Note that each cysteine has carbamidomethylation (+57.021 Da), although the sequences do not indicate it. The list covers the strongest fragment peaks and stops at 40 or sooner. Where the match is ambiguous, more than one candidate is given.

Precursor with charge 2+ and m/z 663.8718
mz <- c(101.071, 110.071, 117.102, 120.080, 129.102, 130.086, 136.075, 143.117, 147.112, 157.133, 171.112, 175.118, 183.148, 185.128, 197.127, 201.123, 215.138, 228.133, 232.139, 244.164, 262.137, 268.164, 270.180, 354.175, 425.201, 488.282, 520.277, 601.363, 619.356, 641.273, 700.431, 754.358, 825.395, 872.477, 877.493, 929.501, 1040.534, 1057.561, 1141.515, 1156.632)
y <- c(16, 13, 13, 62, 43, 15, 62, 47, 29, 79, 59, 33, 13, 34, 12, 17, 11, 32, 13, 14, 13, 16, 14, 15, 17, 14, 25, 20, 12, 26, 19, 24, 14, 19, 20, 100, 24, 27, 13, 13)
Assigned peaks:
  101.071 Imm-Q
  143.117 a2
  157.133 internal AL-CO
  171.112 b2
  175.118 y1
  185.128 internal AL
  228.133 internal VQ
  270.180 b3
  488.282 y4
  520.277 y10-H2O++
  601.363 y5
  700.431 y6
  872.477 y8
  929.501 y9
  1040.534 y10-NH3
  1057.561 y10
  1156.632 y11
Top hit: AVVQGGDVIEALR - almost certain, 99%
Formula: C57H99N17O19
Precursor mass error: -1.0 ppm
Bond coverage: 8 of 12
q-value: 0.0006
Measured neutral mass: 1325.729 Da
Stretches of unproven order: A1-V2, G6-D7, E10-L12

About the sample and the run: Proteolysis was carried out with trypsin. Run on Q Exactive Plus, fragmented with HCD.